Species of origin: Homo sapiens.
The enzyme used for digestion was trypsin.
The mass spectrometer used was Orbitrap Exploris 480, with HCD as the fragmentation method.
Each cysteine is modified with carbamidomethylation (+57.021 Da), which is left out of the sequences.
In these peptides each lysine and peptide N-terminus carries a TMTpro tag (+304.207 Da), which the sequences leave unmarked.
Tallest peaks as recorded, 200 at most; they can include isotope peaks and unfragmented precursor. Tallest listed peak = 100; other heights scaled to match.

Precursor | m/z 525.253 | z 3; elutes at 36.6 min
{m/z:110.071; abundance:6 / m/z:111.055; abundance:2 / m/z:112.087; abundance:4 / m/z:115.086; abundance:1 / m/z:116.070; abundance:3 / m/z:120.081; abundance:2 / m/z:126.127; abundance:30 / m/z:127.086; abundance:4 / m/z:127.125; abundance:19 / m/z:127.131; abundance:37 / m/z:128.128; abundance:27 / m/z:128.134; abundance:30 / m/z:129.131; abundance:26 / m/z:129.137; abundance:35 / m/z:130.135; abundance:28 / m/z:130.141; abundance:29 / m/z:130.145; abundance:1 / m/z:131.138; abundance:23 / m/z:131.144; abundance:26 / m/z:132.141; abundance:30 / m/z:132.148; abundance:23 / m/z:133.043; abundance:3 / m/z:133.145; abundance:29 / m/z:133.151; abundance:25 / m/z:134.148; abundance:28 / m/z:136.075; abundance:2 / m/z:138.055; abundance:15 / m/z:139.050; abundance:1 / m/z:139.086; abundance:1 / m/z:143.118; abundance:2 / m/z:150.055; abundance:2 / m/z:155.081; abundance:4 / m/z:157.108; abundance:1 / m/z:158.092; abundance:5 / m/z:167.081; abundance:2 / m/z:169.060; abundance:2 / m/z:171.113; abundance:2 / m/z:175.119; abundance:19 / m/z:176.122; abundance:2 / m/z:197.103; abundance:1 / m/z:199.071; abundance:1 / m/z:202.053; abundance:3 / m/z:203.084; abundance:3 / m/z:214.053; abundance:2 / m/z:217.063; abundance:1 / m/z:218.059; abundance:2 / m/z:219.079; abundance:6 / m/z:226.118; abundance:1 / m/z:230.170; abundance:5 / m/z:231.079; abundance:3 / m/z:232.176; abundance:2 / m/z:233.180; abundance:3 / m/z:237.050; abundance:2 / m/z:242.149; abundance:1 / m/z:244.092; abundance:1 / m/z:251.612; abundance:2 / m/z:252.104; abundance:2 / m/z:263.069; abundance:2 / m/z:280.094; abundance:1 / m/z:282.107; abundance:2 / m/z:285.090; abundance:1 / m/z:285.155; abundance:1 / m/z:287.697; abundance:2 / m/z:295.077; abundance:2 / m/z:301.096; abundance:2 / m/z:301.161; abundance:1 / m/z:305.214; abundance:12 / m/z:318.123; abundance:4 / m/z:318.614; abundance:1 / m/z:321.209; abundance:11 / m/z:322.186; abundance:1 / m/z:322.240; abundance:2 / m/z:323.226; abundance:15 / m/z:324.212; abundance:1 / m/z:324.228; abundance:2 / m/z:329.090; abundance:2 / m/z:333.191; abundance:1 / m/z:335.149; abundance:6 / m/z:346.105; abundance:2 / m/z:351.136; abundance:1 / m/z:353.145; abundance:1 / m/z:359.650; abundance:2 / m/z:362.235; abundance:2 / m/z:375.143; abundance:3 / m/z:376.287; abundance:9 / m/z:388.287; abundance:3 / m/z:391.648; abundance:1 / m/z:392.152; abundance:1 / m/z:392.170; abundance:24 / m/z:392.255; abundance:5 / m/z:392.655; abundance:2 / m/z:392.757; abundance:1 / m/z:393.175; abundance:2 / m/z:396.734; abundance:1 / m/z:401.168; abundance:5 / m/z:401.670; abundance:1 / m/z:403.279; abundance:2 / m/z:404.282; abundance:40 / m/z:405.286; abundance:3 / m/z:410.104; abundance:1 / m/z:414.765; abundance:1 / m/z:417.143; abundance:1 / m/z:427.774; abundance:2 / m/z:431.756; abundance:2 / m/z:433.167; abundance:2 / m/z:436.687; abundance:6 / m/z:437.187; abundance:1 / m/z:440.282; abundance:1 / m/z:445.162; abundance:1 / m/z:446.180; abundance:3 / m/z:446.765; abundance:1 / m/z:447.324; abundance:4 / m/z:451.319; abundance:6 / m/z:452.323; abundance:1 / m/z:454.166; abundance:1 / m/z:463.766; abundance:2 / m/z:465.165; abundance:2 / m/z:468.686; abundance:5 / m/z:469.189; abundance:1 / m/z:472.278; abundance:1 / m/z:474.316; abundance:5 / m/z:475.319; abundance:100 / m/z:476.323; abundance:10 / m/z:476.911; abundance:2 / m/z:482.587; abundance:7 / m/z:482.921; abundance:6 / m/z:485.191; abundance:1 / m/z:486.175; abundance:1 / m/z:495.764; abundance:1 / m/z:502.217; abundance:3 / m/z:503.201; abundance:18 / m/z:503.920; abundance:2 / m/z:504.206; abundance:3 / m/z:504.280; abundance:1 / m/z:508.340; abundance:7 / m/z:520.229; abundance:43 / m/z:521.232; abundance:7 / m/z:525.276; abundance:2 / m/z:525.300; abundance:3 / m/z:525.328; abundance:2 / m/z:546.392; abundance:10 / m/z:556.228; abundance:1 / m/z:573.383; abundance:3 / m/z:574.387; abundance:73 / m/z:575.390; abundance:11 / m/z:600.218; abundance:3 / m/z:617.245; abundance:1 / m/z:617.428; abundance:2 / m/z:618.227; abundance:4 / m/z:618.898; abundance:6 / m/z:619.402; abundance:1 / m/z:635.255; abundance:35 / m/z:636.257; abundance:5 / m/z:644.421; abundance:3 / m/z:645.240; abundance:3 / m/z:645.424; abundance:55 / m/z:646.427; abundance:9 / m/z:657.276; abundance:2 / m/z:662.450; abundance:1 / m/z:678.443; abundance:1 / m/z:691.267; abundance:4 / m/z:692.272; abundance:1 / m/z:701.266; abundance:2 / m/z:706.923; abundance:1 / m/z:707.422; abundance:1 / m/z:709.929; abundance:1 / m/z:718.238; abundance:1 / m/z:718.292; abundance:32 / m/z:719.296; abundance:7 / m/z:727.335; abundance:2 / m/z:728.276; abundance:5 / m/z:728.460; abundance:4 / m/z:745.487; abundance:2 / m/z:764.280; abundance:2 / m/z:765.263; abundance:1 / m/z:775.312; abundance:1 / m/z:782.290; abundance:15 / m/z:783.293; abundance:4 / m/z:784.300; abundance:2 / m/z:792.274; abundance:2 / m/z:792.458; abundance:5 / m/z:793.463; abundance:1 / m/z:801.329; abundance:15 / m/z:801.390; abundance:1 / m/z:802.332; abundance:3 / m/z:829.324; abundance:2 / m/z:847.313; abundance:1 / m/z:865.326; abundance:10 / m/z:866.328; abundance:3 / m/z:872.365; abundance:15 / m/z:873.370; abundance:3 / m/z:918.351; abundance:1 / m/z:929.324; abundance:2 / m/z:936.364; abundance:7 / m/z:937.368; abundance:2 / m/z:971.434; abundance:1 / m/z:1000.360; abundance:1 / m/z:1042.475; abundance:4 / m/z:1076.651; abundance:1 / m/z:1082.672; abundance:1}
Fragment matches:
ion	m/z
y1	175.119
y2	335.149
y3	392.170
y4	520.229
y5	635.255
y6	782.290
y6^2	391.648
y7	929.324
y7^2	465.165
y8	1000.360
b1	404.282
b2	475.319
b3	574.387
b4	645.424
b5	792.458
y1-H2O	157.108
y1-NH3	158.092
y2-NH3	318.123
y3-NH3	375.143
y4-H2O	502.217
y4-NH3	503.201
y4-NH3^2	252.104
y5-H2O	617.245
y5-NH3	618.227
y6-CH4SO	718.292
y6-H2O	764.280
y6-NH3	765.263
y6-CH4SO^2	359.650
y7-CH4SO	865.326
y7-CH4SO^2	433.167
y8-CH4SO	936.364
b5-CH4SO	728.460
a1	376.287
a2	447.324
a3	546.392
a4	617.428
precursor-CH4SO^3	503.920
internal AV-CO	143.118
internal AV	171.113
internal GC	218.059
internal AM[+15.9949]	219.079
internal AVA	242.149
internal DQ	244.092
internal M[+15.9949]D	263.069
internal M[+15.9949]M[+15.9949]	295.077
internal M[+15.9949]M[+15.9949]D	410.104
imm. R-NH3	112.087
imm. C(cam)	133.043
whole tag	305.214
reporter	126.127
reporter	127.125
reporter	127.131
reporter	128.128
reporter	128.134
reporter	129.131
reporter	129.137
reporter	130.135
reporter	130.141
reporter	130.145
reporter	131.138
reporter	131.144
reporter	132.141
reporter	132.148
reporter	133.145
reporter	133.151
reporter	134.148
y1 13C	176.122
y6^2 13C	392.152
b1 13C	405.286
b2 13C	476.323
y4-NH3 13C	504.206
y4 13C	521.232
b3 13C	575.390
y5 13C	636.257
b4 13C	646.427
y6-CH4SO 13C	719.296
y6 13C	783.293
y6 13C2	784.300
b5 13C	793.463
y7-CH4SO 13C	866.328
y8-CH4SO 13C	937.368
Hits:
  VAVAM[+15.9949]M[+15.9949]DQGCR (confidence 99%)
Mods: oxidation on M5 and oxidation on M6 | Chemical formula: C56[13C]7H109N17[15N]2O21S3 | Calculated mass: 1572.7383 Da | Matched intensity: 77% | Bond coverage: 10 of 10 | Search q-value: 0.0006 | Protein: Stabilin-1 (STAB1, Q9NY15) | Location: 378-388 | Observed mass: 1572.737 Da